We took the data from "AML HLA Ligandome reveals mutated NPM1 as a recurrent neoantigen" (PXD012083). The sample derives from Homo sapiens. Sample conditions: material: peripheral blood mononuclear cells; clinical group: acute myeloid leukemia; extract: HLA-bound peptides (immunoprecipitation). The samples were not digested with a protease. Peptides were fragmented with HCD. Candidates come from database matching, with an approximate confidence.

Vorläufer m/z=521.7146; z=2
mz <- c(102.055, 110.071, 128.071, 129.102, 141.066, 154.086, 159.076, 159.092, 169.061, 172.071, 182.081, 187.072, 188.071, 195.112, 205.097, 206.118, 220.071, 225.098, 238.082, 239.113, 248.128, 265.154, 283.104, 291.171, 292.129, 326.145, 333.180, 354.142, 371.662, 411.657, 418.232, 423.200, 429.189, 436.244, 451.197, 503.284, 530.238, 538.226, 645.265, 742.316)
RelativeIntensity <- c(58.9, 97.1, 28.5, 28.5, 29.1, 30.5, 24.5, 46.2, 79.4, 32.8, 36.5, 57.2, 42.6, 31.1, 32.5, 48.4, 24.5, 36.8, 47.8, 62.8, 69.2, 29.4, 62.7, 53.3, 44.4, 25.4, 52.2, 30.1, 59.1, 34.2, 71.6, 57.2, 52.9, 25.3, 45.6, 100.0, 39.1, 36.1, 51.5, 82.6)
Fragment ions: 205.097 y1, 292.129 y2, 429.189 y3, 530.238 y4, 645.265 y5, 742.316 y6, 371.662 y6++, 187.072 b2, 169.061 b2-H2O, 283.104 b3-H2O, 102.055 a1, 159.076 a2, 172.071 internal GN, 225.098 internal HS, 239.113 internal TH, 326.145 internal THS, 354.142 internal DTH, 451.197 internal PDTH, 538.226 internal PDTHS, 110.071 imm H, 159.092 imm W
Best match: EGNPDTHSW (99%)
Matched intensity: 56%
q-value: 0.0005
Protein's organism: Homo sapiens
Observed mass: 1041.415 Da
Order taken from the database: E1-G2